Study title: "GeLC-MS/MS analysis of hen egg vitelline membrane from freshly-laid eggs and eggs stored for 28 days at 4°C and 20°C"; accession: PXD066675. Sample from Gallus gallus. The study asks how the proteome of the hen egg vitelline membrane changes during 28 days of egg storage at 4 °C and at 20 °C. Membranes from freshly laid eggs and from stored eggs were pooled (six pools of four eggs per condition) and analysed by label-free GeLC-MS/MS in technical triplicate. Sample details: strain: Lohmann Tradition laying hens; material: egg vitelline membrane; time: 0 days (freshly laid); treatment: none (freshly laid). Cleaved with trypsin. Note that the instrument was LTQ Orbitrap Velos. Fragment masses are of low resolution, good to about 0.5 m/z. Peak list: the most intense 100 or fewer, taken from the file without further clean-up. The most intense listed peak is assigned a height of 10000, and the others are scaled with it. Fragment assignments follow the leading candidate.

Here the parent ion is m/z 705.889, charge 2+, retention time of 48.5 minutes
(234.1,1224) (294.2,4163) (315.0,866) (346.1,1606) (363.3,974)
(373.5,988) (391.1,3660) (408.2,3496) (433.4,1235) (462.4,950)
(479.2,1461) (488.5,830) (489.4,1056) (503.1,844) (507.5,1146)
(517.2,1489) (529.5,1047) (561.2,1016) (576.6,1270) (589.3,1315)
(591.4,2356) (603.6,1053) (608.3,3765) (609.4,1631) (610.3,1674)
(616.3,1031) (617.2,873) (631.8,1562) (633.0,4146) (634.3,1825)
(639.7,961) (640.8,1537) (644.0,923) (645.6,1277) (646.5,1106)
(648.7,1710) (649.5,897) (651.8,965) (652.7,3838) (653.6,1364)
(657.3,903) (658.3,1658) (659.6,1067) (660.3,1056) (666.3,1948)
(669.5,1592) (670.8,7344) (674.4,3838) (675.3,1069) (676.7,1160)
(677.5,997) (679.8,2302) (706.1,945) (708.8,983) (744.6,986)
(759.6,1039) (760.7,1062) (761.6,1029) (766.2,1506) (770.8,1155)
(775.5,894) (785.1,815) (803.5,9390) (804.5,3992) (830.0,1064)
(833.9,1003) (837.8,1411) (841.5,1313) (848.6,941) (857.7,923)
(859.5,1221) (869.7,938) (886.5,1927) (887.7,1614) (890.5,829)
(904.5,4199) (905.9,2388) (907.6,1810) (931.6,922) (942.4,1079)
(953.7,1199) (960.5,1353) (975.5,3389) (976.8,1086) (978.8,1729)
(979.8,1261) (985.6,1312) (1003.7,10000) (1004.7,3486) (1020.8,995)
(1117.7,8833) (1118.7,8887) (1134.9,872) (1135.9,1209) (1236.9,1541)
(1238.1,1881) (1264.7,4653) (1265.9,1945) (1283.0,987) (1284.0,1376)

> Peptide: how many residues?
Residues: 12.

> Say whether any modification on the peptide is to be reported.
No.

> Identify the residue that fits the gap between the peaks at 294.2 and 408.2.
The match is asparagine (N): gap 114.0, residue mass 114.0.

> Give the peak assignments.
294.2 → y(2)
408.2 → y(3)
608.3 → y(5)
907.6 → y(8)
433.4 → b(3)
561.2 → b(5)
674.4 → b(6)
803.5 → b(7)
904.5 → b(8)
1003.7 → b(9)
1117.7 → b(10)
1264.7 → b(11)
633.0 → b(11)^2
890.5 → y(8)-NH3
960.5 → y(9)-H2O
886.5 → b(8)-H2O
985.6 → b(9)-H2O
609.4 → y(5) isotope
675.3 → b(6) isotope
804.5 → b(7) isotope
1004.7 → b(9) isotope
1265.9 → b(11) isotope

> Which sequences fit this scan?
LYRAGLETVNFK (secure, 99%)

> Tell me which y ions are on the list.
y2, y3, y5 and y8.

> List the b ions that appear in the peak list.
b3, b5, b6, b7, b8, b9, b10 and b11.